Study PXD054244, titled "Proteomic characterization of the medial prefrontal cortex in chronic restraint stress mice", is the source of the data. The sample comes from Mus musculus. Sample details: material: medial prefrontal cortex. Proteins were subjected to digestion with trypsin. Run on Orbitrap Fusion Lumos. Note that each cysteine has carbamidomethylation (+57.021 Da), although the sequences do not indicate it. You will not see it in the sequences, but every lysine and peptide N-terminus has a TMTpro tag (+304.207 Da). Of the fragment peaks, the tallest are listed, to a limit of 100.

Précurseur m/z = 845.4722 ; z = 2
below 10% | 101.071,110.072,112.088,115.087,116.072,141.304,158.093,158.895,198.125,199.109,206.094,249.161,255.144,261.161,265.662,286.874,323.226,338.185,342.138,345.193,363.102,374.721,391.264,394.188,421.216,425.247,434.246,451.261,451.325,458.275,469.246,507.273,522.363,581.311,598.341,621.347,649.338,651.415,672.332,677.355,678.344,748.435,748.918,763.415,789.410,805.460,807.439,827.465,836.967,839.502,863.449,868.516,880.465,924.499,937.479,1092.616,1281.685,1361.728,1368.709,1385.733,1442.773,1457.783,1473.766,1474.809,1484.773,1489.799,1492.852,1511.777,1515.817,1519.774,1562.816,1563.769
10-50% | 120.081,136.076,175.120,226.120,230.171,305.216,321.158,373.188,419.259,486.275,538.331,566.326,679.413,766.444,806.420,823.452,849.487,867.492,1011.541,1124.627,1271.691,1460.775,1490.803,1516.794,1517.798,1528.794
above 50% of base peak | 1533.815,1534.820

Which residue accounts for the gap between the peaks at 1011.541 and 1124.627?
Gap 113.086: leucine or isoleucine (L/I), residue mass 113.084.

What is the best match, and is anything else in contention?
* NFLSTPQFLYR - confident, 99%

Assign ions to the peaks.
101.071 → Imm-Q
112.088 → Imm-R-NH3
120.081 → Imm-F
136.076 → Imm-Y
158.093 → y1-NH3
175.120 → y1
198.125 → int(PQ-CO)
199.109 → int(TP)
226.120 → int(PQ)
261.161 → int(FL)
305.216 → intact tag
321.158 → y2-NH3
338.185 → y2
373.188 → int(PQF)
391.264 → a1
419.259 → b1
434.246 → y3-NH3
451.261 → y3
486.275 → int(PQFL)
538.331 → a2
566.326 → b2
581.311 → y4-NH3
598.341 → y4
649.338 → int(PQFLY)
651.415 → a3
679.413 → b3
748.435 → b4-H2O
766.444 → b4
806.420 → y6-NH3
823.452 → y6
836.967 → parent-NH3^2
839.502 → a5
849.487 → b5-H2O
867.492 → b5
924.499 → y7
1011.541 → y8
1092.616 → b7
1124.627 → y9
1271.691 → y10
1515.817 → b10

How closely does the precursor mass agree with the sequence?
Theoretical m/z = 845.4678, thus error = +5.2 ppm.